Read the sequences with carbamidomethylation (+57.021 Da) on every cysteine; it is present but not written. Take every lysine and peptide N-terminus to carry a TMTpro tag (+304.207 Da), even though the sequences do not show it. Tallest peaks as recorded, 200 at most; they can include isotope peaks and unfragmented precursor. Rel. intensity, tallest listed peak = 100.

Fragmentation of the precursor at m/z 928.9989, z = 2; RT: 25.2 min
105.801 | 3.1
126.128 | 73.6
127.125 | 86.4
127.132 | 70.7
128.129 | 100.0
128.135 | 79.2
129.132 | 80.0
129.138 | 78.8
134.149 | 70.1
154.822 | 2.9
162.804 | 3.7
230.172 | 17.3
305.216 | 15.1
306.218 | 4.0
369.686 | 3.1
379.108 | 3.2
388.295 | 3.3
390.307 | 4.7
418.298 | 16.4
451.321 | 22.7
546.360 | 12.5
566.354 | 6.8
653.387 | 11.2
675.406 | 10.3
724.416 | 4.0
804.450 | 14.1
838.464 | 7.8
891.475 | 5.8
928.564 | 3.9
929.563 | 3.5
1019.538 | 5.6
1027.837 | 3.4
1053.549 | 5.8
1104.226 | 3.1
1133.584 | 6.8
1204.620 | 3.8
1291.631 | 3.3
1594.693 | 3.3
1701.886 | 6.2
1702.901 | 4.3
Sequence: LQEESQNASDK (prob. 0.99)
Elemental formula: C65[13C]14H131N17[15N]4O29; Monoisotopic mass: 1855.9773 Da; Precursor mass error: +3.2 ppm; Matched intensity: 93%; Bond coverage: 10 of 10; From protein: Signal-induced proliferation-associated 1-like protein 1 (Sipa1l1, Q8C0T5); Residues: 1757-1767; Species: Mus musculus; Observed mass: 1855.983 Da; Stretches of unproven order: none
Annotation:
- reporter, 126.128
- reporter, 127.125
- reporter, 127.132
- reporter, 128.129
- reporter, 128.135
- reporter, 129.132
- reporter, 129.138
- reporter, 134.149
- intact tag, 305.216
- intact tag isotope, 306.218
- a1, 390.307
- b1, 418.298
- y1, 451.321
- b2, 546.360
- y2, 566.354
- y3, 653.387
- b3, 675.406
- y4, 724.416
- b4, 804.450
- y5, 838.464
- b5, 891.475
- b6, 1019.538
- y7, 1053.549
- b7, 1133.584
- b8, 1204.620
- b9, 1291.631

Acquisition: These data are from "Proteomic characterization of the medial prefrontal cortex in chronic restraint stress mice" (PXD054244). Species: Mus musculus. Sample details: material: medial prefrontal cortex. Enzyme: trypsin. Acquired on Orbitrap Fusion Lumos.